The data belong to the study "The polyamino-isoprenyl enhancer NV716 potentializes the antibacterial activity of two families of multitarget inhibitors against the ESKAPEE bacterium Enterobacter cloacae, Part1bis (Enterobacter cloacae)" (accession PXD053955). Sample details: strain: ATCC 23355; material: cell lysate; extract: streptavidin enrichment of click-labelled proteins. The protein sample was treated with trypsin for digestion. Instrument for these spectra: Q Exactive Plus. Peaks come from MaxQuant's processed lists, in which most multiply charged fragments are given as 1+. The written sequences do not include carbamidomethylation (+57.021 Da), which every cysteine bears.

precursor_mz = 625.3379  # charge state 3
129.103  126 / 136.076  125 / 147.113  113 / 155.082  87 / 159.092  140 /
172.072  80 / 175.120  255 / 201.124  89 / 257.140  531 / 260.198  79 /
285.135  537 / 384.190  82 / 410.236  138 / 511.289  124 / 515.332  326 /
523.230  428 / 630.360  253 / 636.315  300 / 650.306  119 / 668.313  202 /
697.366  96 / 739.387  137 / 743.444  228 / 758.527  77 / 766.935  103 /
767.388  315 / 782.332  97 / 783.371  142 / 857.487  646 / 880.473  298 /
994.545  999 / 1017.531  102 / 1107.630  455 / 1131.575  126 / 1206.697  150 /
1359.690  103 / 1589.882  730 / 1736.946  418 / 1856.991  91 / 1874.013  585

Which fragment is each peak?
175.12 → y1 +R
515.33 → y4 +LNI
630.36 → y5 +D
743.44 → y6 +I
857.49 → y7 +N
994.55 → y8 +H
1107.63 → y9 +L
1206.70 → y10 +V
766.94 → y13^2 +PTQ
1589.88 → y14 +G
1736.95 → y15 +F
285.14 → b2 +HF
668.31 → b6
767.39 → b7 +V
880.47 → b8 +L
1017.53 → b9 +H
1131.58 → b10 +N
1359.69 → b12 +ID
650.31 → b6-H2O
257.14 → a2
739.39 → a7
1874.01 → precursor
155.08 → internal-GP
384.19 → internal-GPTQ

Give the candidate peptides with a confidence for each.
HFGPTQVLHNIDLNIR
Probability correct: 99%

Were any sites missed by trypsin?
Zero.